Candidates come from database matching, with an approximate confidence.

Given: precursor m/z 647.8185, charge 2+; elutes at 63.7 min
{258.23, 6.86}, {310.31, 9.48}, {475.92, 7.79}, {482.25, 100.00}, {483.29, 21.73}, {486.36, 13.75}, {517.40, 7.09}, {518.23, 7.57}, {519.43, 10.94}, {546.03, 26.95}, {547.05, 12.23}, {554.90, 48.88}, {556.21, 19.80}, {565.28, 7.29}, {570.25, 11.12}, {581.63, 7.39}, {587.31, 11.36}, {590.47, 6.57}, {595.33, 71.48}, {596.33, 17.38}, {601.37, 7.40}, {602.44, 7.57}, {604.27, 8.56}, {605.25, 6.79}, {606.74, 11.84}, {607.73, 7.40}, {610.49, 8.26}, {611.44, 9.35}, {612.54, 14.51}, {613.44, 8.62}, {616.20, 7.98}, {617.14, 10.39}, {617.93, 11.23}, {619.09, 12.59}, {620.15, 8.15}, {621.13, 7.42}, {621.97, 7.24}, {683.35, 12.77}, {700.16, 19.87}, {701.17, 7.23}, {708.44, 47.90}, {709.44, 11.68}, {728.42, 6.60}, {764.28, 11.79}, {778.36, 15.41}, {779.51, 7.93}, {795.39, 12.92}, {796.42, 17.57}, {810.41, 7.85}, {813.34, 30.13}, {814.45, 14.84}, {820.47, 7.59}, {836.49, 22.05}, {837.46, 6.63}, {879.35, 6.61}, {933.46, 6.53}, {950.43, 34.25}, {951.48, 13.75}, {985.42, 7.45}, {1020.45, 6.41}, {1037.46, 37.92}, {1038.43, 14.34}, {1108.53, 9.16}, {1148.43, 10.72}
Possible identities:
#1 DAASNQLID[Carbamidomethyl]YK (confidence 90%)
Modified residues: carbamidomethylation on D9; Calculated mass: 1293.6201 Da; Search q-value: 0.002; Precursor neutral mass: 1293.622 Da
What each peak is: 258.23: b3, 310.31: y2, 475.92: y7²⁺, 482.25: y3, 483.29: y3+i, 519.43: y8²⁺, 554.90: y9²⁺, 570.25: b6-NH3, 587.31: b6, 590.47: y10²⁺, 595.33: y4, 596.33: y4+i, 683.35: b7-NH3, 700.16: b7, 701.17: b7+i, 708.44: y5, 709.44: y5+i, 795.39: b8-H2O, 796.42: b8-NH3, 813.34: b8, 814.45: b8+i, 836.49: y6, 837.46: y6+i, 933.46: y7-NH3, 950.43: y7, 951.48: y7+i, 985.42: b9, 1020.45: y8-NH3, 1037.46: y8, 1038.43: y8+i, 1108.53: y9, 1148.43: b10

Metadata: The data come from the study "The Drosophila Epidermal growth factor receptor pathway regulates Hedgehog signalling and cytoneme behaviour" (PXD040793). Origin (species): Drosophila melanogaster. Sample conditions: material: whole larvae; genotype: act-Gal4, Gal80ts > UAS-Ihog-RFP; treatment: RFP-Trap pull-down of Ihog-RFP; time: 18 h transgene expression; extract: RFP-Trap immunoprecipitate. The proteins had been digested by trypsin. Recorded with CID fragmentation (instrument: LTQ Orbitrap Velos). Expect fragment mass errors of up to 0.5 m/z.